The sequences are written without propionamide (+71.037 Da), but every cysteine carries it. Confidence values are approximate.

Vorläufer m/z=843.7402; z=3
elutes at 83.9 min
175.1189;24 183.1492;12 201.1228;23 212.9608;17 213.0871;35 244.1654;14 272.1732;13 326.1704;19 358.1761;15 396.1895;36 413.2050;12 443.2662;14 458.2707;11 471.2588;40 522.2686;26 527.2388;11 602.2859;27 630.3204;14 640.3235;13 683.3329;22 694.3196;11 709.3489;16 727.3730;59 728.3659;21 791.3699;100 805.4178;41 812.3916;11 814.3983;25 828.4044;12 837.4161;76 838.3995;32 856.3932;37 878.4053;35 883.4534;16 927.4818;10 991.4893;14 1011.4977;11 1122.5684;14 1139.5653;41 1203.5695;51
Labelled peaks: 175.1189 [y1], 522.2686 [y4], 694.3196 [y6], 791.3699 [y7], 396.1895 [y7(2+)], 878.4053 [y8], 991.4893 [y9], 1203.5695 [y11], 602.2859 [y11(2+)], 837.4161 [y15(2+)], 856.3932 [b7], 458.2707 [y4-64], 630.3204 [y6-64], 727.3730 [y7-64], 1139.5653 [y11-64], 805.4178 [y15-64(2+)], 828.4044 [y15-18(2+)], 272.1732 [a2], 201.1228 [LS internal], 213.0871 [PD internal], 326.1704 [LPD internal], 358.1761 [PPY internal], 413.2050 [PDLS internal], 471.2588 [PPYL internal]
Top candidate: WLDTPGWPPYLPDLSPGDSLM[Oxidation]R 90%
PTMs: oxidation on M21
Chemical formula: C117H169N27O34S
Calculated monoisotopic mass: 2528.2046 Da
Residues the ladder does not order: W1-W7, P8-L11, P12-D13, G17-D18, S19-M21

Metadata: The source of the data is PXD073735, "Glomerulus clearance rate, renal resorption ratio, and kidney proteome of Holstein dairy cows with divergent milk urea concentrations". The analysed material came from Bos taurus. Sample details: strain: German Holstein; material: kidney cortex and medulla; medium: total mixed ration, 15% crude protein. Protease for the digest: trypsin. For these measurements the instrument was Q Exactive HF.